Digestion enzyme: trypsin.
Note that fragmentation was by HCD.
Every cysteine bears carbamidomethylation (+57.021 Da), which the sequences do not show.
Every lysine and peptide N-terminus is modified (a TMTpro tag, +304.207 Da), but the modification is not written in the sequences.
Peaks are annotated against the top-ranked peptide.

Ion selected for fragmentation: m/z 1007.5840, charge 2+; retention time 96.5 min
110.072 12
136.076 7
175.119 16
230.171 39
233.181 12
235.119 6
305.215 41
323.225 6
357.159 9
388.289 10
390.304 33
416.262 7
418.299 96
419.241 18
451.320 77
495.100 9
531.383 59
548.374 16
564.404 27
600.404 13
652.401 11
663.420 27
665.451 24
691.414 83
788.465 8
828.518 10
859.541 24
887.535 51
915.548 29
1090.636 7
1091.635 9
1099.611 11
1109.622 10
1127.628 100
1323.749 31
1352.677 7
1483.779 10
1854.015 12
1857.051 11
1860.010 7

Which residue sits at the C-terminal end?
It is lysine (K).

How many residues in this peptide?
Residues: 12.

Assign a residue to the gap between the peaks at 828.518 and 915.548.
The gap is 87.030, which matches serine (S), residue mass 87.032.

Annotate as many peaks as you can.
451.320 [y1 +K], 564.404 [y2 +L], 665.451 [y3 +T], 828.518 [y4 +Y], 915.548 [y5 +S], 1127.628 [y7 +PD], 1323.749 [y9 +PV], 1483.779 [y10 +C], 418.299 [b1 +L], 531.383 [b2 +L], 691.414 [b3 +C], 788.465 [b4 +P], 887.535 [b5 +V], 1099.611 [b7 +PD], 1109.622 [y7-H2O], 390.304 [a1], 663.420 [a3], 859.541 [a5], 357.159 [internal CPV], 136.076 [immonium Y], 305.215 [intact tag]

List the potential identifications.
LLCPVPDSYTLK (0.99)

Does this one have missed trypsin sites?
No site was missed.

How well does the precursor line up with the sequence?
The expected m/z is 1007.5806, making the error +3.4 ppm.

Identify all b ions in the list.
b1, b2, b3, b4, b5 and b7.

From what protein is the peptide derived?
Ubiquitin carboxyl-terminal hydrolase 40 (USP40, Q9NVE5, Homo sapiens), residues 808 to 819.